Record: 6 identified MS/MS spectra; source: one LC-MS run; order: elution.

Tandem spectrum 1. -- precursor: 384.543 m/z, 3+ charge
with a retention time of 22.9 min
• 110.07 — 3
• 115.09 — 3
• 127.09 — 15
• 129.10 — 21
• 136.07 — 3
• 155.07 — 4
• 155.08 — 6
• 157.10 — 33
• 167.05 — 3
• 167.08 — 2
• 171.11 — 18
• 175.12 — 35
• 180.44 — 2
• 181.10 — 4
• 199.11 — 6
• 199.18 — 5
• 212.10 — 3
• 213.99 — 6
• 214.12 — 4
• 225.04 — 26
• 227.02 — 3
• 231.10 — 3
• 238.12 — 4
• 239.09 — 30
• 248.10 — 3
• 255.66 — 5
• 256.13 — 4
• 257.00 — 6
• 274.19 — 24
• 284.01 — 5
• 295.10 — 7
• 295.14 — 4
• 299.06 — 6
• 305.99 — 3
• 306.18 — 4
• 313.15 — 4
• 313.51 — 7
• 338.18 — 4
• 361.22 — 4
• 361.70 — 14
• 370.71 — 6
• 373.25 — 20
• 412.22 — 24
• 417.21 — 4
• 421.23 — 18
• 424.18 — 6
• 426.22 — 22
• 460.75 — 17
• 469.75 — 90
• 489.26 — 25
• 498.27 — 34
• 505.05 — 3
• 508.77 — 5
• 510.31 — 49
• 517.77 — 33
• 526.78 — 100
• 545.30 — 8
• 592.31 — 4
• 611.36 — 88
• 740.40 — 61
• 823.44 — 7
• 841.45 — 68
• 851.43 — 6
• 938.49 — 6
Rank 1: VGGPTETHVVR
Conf.: 0.99
Matched intensity: 77%
Ion assignments:
• 110.07 — 3 = imm. H
• 115.09 — 3 = ?
• 127.09 — 15 = internal GP-CO
• 129.10 — 21 = a2
• 136.07 — 3 = ?
• 155.07 — 4 = ?
• 155.08 — 6 = internal GP
• 157.10 — 33 = b2
• 167.05 — 3 = ?
• 167.08 — 2 = ?
• 171.11 — 18 = internal PT-CO
• 175.12 — 35 = y1
• 180.44 — 2 = ?
• 181.10 — 4 = internal PT-H2O
• 199.11 — 6 = internal PT
• 199.18 — 5 = ?
• 212.10 — 3 = internal GGP
• 213.99 — 6 = ?
• 214.12 — 4 = b3
• 225.04 — 26 = ?
• 227.02 — 3 = ?
• 231.10 — 3 = internal TE
• 238.12 — 4 = internal GPT-H2O
• 239.09 — 30 = ?
• 248.10 — 3 = ?
• 255.66 — 5 = y4^2
• 256.13 — 4 = internal GPT
• 257.00 — 6 = ?
• 274.19 — 24 = y2
• 284.01 — 5 = ?
• 295.10 — 7 = ?
• 295.14 — 4 = ?
• 299.06 — 6 = ?
• 305.99 — 3 = ?
• 306.18 — 4 = y5^2
• 313.15 — 4 = internal GGPT
• 313.51 — 7 = y8^3
• 338.18 — 4 = ?
• 361.22 — 4 = ?
• 361.70 — 14 = y6-H2O^2
• 370.71 — 6 = y6^2
• 373.25 — 20 = y3
• 412.22 — 24 = ?
• 417.21 — 4 = ?
• 421.23 — 18 = y7^2
• 424.18 — 6 = ?
• 426.22 — 22 = ?
• 460.75 — 17 = y8-H2O^2
• 469.75 — 90 = y8^2
• 489.26 — 25 = ?
• 498.27 — 34 = y9^2
• 505.05 — 3 = ?
• 508.77 — 5 = ?
• 510.31 — 49 = y4
• 517.77 — 33 = y10-H2O^2
• 526.78 — 100 = y10^2
• 545.30 — 8 = ?
• 592.31 — 4 = ?
• 611.36 — 88 = y5
• 740.40 — 61 = y6
• 823.44 — 7 = y7-H2O
• 841.45 — 68 = y7
• 851.43 — 6 = ?
• 938.49 — 6 = ?

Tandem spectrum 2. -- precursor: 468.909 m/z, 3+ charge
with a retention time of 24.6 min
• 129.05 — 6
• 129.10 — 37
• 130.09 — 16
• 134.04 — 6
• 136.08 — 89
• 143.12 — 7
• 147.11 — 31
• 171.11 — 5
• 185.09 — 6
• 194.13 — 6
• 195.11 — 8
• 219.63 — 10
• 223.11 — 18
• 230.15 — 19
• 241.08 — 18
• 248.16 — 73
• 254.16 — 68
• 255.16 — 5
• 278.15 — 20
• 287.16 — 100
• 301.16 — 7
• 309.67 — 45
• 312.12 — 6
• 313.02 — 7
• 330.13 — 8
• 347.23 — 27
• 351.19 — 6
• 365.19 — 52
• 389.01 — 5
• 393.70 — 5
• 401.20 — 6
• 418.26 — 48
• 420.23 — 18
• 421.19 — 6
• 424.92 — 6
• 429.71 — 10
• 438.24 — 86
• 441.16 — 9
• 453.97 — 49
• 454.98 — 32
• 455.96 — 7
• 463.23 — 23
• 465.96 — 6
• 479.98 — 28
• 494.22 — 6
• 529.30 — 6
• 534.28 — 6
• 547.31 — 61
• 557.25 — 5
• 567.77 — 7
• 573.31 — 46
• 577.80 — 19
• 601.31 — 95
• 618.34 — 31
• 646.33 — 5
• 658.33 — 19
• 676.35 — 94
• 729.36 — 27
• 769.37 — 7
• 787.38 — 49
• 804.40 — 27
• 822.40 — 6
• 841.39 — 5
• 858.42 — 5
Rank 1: PRPSYQEEAVTK
Conf.: 0.99
Matched intensity: 71%
Ion assignments:
• 129.05 — 6 = ?
• 129.10 — 37 = y1-H2O
• 130.09 — 16 = y1-NH3
• 134.04 — 6 = ?
• 136.08 — 89 = imm. Y
• 143.12 — 7 = internal AV-CO
• 147.11 — 31 = y1
• 171.11 — 5 = internal AV
• 185.09 — 6 = internal PS
• 194.13 — 6 = ?
• 195.11 — 8 = ?
• 219.63 — 10 = b4^2
• 223.11 — 18 = ?
• 230.15 — 19 = y2-H2O
• 241.08 — 18 = ?
• 248.16 — 73 = y2
• 254.16 — 68 = b2
• 255.16 — 5 = ?
• 278.15 — 20 = ?
• 287.16 — 100 = ?
• 301.16 — 7 = b5^2
• 309.67 — 45 = ?
• 312.12 — 6 = internal EEA-H2O
• 313.02 — 7 = ?
• 330.13 — 8 = internal EEA
• 347.23 — 27 = y3
• 351.19 — 6 = ?
• 365.19 — 52 = b6^2
• 389.01 — 5 = ?
• 393.70 — 5 = y7-H2O^2
• 401.20 — 6 = internal EAVT
• 418.26 — 48 = y4
• 420.23 — 18 = b4-H2O
• 421.19 — 6 = b7-NH3^2
• 424.92 — 6 = ?
• 429.71 — 10 = b7^2
• 438.24 — 86 = b4
• 441.16 — 9 = ?
• 453.97 — 49 = ?
• 454.98 — 32 = ?
• 455.96 — 7 = ?
• 463.23 — 23 = precursor-NH3^3
• 465.96 — 6 = ?
• 479.98 — 28 = ?
• 494.22 — 6 = b8^2
• 529.30 — 6 = y5-H2O
• 534.28 — 6 = ?
• 547.31 — 61 = y5
• 557.25 — 5 = ?
• 567.77 — 7 = y10-NH3^2
• 573.31 — 46 = a5
• 577.80 — 19 = ?
• 601.31 — 95 = b5
• 618.34 — 31 = ?
• 646.33 — 5 = ?
• 658.33 — 19 = y6-H2O
• 676.35 — 94 = y6
• 729.36 — 27 = b6
• 769.37 — 7 = ?
• 787.38 — 49 = y7-NH3
• 804.40 — 27 = y7
• 822.40 — 6 = ?
• 841.39 — 5 = b7-NH3
• 858.42 — 5 = b7

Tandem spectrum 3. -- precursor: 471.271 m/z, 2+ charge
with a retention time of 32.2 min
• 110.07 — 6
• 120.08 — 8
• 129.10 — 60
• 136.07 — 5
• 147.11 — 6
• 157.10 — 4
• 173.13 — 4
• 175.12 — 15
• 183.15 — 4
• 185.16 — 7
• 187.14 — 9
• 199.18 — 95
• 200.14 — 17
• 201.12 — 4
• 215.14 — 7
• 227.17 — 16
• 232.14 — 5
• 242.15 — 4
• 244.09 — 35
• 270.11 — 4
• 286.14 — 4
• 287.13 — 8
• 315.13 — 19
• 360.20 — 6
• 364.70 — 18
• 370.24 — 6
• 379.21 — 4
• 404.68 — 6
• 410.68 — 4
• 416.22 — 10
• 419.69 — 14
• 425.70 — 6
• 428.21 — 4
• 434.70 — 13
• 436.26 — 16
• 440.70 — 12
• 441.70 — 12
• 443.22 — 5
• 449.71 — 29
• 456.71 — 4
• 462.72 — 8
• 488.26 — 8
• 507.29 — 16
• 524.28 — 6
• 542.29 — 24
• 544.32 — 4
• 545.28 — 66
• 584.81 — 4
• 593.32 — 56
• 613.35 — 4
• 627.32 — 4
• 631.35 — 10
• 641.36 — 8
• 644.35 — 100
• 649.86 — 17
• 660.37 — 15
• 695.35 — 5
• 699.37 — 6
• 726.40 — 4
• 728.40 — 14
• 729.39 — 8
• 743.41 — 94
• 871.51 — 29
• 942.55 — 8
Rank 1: [Acetyl]-RVVGQQGR
Conf.: 0.90
Matched intensity: 29%
Ion assignments:
• 110.07 — 6 = ?
• 120.08 — 8 = ?
• 129.10 — 60 = ?
• 136.07 — 5 = ?
• 147.11 — 6 = ?
• 157.10 — 4 = ?
• 173.13 — 4 = ?
• 175.12 — 15 = y1
• 183.15 — 4 = ?
• 185.16 — 7 = ?
• 187.14 — 9 = ?
• 199.18 — 95 = ?
• 200.14 — 17 = ?
• 201.12 — 4 = ?
• 215.14 — 7 = ?
• 227.17 — 16 = ?
• 232.14 — 5 = y2
• 242.15 — 4 = ?
• 244.09 — 35 = ?
• 270.11 — 4 = ?
• 286.14 — 4 = ?
• 287.13 — 8 = ?
• 315.13 — 19 = ?
• 360.20 — 6 = y3
• 364.70 — 18 = ?
• 370.24 — 6 = ?
• 379.21 — 4 = ?
• 404.68 — 6 = ?
• 410.68 — 4 = ?
• 416.22 — 10 = ?
• 419.69 — 14 = ?
• 425.70 — 6 = ?
• 428.21 — 4 = ?
• 434.70 — 13 = ?
• 436.26 — 16 = ?
• 440.70 — 12 = ?
• 441.70 — 12 = ?
• 443.22 — 5 = ?
• 449.71 — 29 = ?
• 456.71 — 4 = ?
• 462.72 — 8 = ?
• 488.26 — 8 = y4
• 507.29 — 16 = ?
• 524.28 — 6 = ?
• 542.29 — 24 = ?
• 544.32 — 4 = ?
• 545.28 — 66 = y5
• 584.81 — 4 = ?
• 593.32 — 56 = ?
• 613.35 — 4 = ?
• 627.32 — 4 = y6-NH3
• 631.35 — 10 = ?
• 641.36 — 8 = ?
• 644.35 — 100 = y6
• 649.86 — 17 = ?
• 660.37 — 15 = ?
• 695.35 — 5 = ?
• 699.37 — 6 = ?
• 726.40 — 4 = ?
• 728.40 — 14 = ?
• 729.39 — 8 = ?
• 743.41 — 94 = y7
• 871.51 — 29 = ?
• 942.55 — 8 = ?

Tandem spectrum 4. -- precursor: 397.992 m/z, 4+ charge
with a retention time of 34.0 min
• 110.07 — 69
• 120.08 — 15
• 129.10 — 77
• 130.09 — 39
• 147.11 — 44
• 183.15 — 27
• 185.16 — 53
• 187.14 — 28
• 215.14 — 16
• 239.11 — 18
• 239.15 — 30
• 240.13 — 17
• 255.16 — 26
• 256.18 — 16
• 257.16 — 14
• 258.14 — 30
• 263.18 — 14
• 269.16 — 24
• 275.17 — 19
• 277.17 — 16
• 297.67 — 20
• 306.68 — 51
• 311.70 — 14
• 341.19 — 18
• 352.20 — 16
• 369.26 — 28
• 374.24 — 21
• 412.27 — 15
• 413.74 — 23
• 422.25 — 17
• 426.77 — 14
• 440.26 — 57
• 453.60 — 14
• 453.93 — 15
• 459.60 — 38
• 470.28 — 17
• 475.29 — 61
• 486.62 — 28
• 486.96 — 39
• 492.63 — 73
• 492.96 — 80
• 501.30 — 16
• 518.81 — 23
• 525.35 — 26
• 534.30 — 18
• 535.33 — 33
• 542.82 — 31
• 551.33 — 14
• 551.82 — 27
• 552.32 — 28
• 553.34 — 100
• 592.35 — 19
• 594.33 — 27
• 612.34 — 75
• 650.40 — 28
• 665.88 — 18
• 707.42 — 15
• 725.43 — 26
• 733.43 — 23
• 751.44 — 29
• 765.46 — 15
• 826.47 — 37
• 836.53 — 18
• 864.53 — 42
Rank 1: LVRPSPLTLHTVQK
Conf.: 0.99
Matched intensity: 72%
Ion assignments:
• 110.07 — 69 = imm. H
• 120.08 — 15 = ?
• 129.10 — 77 = y1-H2O
• 130.09 — 39 = y1-NH3
• 147.11 — 44 = y1
• 183.15 — 27 = ?
• 185.16 — 53 = a2
• 187.14 — 28 = internal LT-CO
• 215.14 — 16 = internal LT
• 239.11 — 18 = internal HT
• 239.15 — 30 = ?
• 240.13 — 17 = ?
• 255.16 — 26 = ?
• 256.18 — 16 = internal VR
• 257.16 — 14 = y2-H2O
• 258.14 — 30 = y2-NH3
• 263.18 — 14 = ?
• 269.16 — 24 = ?
• 275.17 — 19 = y2
• 277.17 — 16 = b5^2
• 297.67 — 20 = y5-H2O^2
• 306.68 — 51 = y5^2
• 311.70 — 14 = ?
• 341.19 — 18 = internal RPS
• 352.20 — 16 = internal TLH
• 369.26 — 28 = b3
• 374.24 — 21 = y3
• 412.27 — 15 = ?
• 413.74 — 23 = y7^2
• 422.25 — 17 = ?
• 426.77 — 14 = ?
• 440.26 — 57 = internal VRPS
• 453.60 — 14 = ?
• 453.93 — 15 = ?
• 459.60 — 38 = y12^3
• 470.28 — 17 = y8^2
• 475.29 — 61 = y4
• 486.62 — 28 = ?
• 486.96 — 39 = ?
• 492.63 — 73 = y13^3
• 492.96 — 80 = y13^3 isotope
• 501.30 — 16 = ?
• 518.81 — 23 = y9^2
• 525.35 — 26 = a5
• 534.30 — 18 = ?
• 535.33 — 33 = b5-H2O
• 542.82 — 31 = ?
• 551.33 — 14 = ?
• 551.82 — 27 = ?
• 552.32 — 28 = ?
• 553.34 — 100 = b5
• 592.35 — 19 = ?
• 594.33 — 27 = y5-H2O
• 612.34 — 75 = y5
• 650.40 — 28 = b6
• 665.88 — 18 = ?
• 707.42 — 15 = y6-H2O
• 725.43 — 26 = y6
• 733.43 — 23 = ?
• 751.44 — 29 = ?
• 765.46 — 15 = ?
• 826.47 — 37 = y7
• 836.53 — 18 = a8
• 864.53 — 42 = b8

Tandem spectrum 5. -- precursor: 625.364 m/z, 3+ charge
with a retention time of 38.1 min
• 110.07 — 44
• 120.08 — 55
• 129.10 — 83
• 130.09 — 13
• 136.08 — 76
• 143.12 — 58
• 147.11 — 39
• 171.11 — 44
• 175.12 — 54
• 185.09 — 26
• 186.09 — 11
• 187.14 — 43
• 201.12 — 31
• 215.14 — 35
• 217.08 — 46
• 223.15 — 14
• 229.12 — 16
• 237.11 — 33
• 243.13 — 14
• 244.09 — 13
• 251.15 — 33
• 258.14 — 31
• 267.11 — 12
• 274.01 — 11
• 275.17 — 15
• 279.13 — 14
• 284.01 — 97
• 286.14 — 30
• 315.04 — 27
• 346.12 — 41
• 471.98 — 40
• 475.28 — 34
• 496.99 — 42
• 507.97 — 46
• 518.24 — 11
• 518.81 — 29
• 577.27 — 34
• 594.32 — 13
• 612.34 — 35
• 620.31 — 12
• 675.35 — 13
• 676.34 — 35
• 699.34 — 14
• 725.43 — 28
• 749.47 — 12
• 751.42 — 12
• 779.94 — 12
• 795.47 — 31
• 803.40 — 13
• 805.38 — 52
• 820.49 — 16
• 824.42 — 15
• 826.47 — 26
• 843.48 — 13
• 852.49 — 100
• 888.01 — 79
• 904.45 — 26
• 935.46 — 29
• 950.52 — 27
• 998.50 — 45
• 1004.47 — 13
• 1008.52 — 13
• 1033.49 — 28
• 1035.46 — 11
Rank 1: VADLVRPSPLTLHTVQK
Conf.: 0.99
Matched intensity: 35%
Ion assignments:
• 110.07 — 44 = imm. H
• 120.08 — 55 = ?
• 129.10 — 83 = y1-H2O
• 130.09 — 13 = y1-NH3
• 136.08 — 76 = ?
• 143.12 — 58 = a2
• 147.11 — 39 = y1
• 171.11 — 44 = b2
• 175.12 — 54 = ?
• 185.09 — 26 = ?
• 186.09 — 11 = ?
• 187.14 — 43 = ?
• 201.12 — 31 = ?
• 215.14 — 35 = ?
• 217.08 — 46 = ?
• 223.15 — 14 = ?
• 229.12 — 16 = ?
• 237.11 — 33 = ?
• 243.13 — 14 = ?
• 244.09 — 13 = ?
• 251.15 — 33 = ?
• 258.14 — 31 = a3
• 267.11 — 12 = ?
• 274.01 — 11 = ?
• 275.17 — 15 = y2
• 279.13 — 14 = ?
• 284.01 — 97 = ?
• 286.14 — 30 = b3
• 315.04 — 27 = ?
• 346.12 — 41 = ?
• 471.98 — 40 = ?
• 475.28 — 34 = y4
• 496.99 — 42 = ?
• 507.97 — 46 = ?
• 518.24 — 11 = ?
• 518.81 — 29 = y9^2
• 577.27 — 34 = ?
• 594.32 — 13 = ?
• 612.34 — 35 = y5
• 620.31 — 12 = ?
• 675.35 — 13 = ?
• 676.34 — 35 = ?
• 699.34 — 14 = ?
• 725.43 — 28 = y6
• 749.47 — 12 = ?
• 751.42 — 12 = ?
• 779.94 — 12 = ?
• 795.47 — 31 = ?
• 803.40 — 13 = ?
• 805.38 — 52 = ?
• 820.49 — 16 = ?
• 824.42 — 15 = ?
• 826.47 — 26 = y7
• 843.48 — 13 = y15-H2O^2
• 852.49 — 100 = y15^2
• 888.01 — 79 = y16^2
• 904.45 — 26 = ?
• 935.46 — 29 = ?
• 950.52 — 27 = ?
• 998.50 — 45 = ?
• 1004.47 — 13 = ?
• 1008.52 — 13 = ?
• 1033.49 — 28 = ?
• 1035.46 — 11 = ?

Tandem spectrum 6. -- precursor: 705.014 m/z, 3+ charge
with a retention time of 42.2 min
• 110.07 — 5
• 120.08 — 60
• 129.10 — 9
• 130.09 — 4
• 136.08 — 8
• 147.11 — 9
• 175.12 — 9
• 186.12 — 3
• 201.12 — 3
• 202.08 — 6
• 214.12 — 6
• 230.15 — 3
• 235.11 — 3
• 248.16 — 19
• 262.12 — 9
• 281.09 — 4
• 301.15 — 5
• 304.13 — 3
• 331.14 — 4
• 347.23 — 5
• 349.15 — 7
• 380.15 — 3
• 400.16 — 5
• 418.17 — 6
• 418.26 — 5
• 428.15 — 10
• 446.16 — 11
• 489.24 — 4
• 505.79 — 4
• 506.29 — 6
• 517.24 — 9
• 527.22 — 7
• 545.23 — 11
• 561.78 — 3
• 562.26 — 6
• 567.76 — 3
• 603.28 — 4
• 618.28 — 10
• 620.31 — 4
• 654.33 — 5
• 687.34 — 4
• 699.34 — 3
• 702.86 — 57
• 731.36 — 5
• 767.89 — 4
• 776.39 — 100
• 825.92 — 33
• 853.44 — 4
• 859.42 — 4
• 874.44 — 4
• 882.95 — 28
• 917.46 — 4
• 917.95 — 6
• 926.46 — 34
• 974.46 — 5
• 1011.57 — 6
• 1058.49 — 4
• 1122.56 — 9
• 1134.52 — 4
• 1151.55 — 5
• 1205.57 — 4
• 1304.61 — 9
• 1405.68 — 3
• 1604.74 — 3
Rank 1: GGFSNVFPRPSYQEEAVTK
Conf.: 0.99
Matched intensity: 74%
Ion assignments:
• 110.07 — 5 = ?
• 120.08 — 60 = imm. F
• 129.10 — 9 = y1-H2O
• 130.09 — 4 = y1-NH3
• 136.08 — 8 = imm. Y
• 147.11 — 9 = y1
• 175.12 — 9 = ?
• 186.12 — 3 = internal NV-CO
• 201.12 — 3 = y4-NH3^2
• 202.08 — 6 = internal SN
• 214.12 — 6 = internal NV
• 230.15 — 3 = y2-H2O
• 235.11 — 3 = internal FS
• 248.16 — 19 = y2
• 262.12 — 9 = b3
• 281.09 — 4 = ?
• 301.15 — 5 = internal SNV
• 304.13 — 3 = ?
• 331.14 — 4 = b4-H2O
• 347.23 — 5 = y3
• 349.15 — 7 = b4
• 380.15 — 3 = ?
• 400.16 — 5 = ?
• 418.17 — 6 = ?
• 418.26 — 5 = y4
• 428.15 — 10 = ?
• 446.16 — 11 = b5-NH3
• 489.24 — 4 = ?
• 505.79 — 4 = ?
• 506.29 — 6 = ?
• 517.24 — 9 = ?
• 527.22 — 7 = ?
• 545.23 — 11 = b6-NH3
• 561.78 — 3 = ?
• 562.26 — 6 = b6
• 567.76 — 3 = ?
• 603.28 — 4 = ?
• 618.28 — 10 = ?
• 620.31 — 4 = ?
• 654.33 — 5 = y11^2
• 687.34 — 4 = ?
• 699.34 — 3 = precursor-NH3^3
• 702.86 — 57 = y12^2
• 731.36 — 5 = ?
• 767.89 — 4 = ?
• 776.39 — 100 = y13^2
• 825.92 — 33 = y14^2
• 853.44 — 4 = ?
• 859.42 — 4 = ?
• 874.44 — 4 = ?
• 882.95 — 28 = y15^2
• 917.46 — 4 = y16-H2O^2
• 917.95 — 6 = y16-NH3^2
• 926.46 — 34 = y16^2
• 974.46 — 5 = ?
• 1011.57 — 6 = ?
• 1058.49 — 4 = ?
• 1122.56 — 9 = ?
• 1134.52 — 4 = y10-NH3
• 1151.55 — 5 = y10
• 1205.57 — 4 = ?
• 1304.61 — 9 = ?
• 1405.68 — 3 = ?
• 1604.74 — 3 = ?

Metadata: The sample analysed here came from Homo sapiens. Peptides were fragmented with HCD.